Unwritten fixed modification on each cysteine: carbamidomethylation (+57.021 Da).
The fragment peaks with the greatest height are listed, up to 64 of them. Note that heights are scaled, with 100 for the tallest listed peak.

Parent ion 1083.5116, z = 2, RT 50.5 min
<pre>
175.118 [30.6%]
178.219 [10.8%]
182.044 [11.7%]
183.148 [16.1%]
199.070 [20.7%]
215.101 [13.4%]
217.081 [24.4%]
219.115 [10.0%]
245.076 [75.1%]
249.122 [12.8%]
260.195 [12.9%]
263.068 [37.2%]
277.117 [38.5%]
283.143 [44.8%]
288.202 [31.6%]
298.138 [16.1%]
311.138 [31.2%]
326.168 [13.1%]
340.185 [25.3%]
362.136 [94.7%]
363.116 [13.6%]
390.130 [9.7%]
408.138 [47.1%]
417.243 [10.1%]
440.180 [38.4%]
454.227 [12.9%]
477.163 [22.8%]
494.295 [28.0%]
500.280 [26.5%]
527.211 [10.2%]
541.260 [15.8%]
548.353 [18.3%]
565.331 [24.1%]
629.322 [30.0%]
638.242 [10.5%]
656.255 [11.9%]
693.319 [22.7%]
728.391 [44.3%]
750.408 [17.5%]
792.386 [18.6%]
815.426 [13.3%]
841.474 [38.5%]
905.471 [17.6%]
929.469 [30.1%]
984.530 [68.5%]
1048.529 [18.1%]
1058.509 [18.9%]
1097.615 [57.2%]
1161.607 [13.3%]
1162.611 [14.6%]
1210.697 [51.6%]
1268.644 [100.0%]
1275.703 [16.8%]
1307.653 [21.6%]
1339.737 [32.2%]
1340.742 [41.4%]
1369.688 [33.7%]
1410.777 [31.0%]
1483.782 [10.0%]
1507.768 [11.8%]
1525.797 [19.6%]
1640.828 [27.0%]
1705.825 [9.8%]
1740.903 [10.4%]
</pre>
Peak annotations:
260.195	y2
494.295	y4
565.331	y5
728.391	y6
815.426	y7
929.469	y8
1058.509	y9
1268.644	y11
1369.688	y12
245.076	b2
408.138	b3
390.130	b3-H2O
217.081	a2
340.185	int. PIE
440.180	int. EYF
454.227	int. PIEN
541.260	int. PIENS
Rank 1: DEYFELTPIENSYASFLK
How sure: 0.99
PTMs: none; Intensity explained: 32%; Cleavages seen: 11 of 17; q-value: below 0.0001; Species: Flavobacterium johnsoniae; Precursor neutral mass: 2165.009 Da; Residues whose order the peaks leave open: D1-E2, F4-L6, P8-I9, S15-F16, L17-K18

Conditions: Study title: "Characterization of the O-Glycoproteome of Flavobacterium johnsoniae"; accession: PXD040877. The biological source of the sample is Flavobacterium johnsoniae UW101. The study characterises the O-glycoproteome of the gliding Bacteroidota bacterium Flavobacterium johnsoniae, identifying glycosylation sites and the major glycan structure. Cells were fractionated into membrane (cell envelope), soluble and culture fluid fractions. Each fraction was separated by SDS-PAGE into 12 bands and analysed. The sample: strain: UW101; material: soluble fraction; extract: SDS-PAGE gel bands, trypsin digest. Digestion of the proteins employed trypsin. Instrument: Orbitrap Fusion Lumos.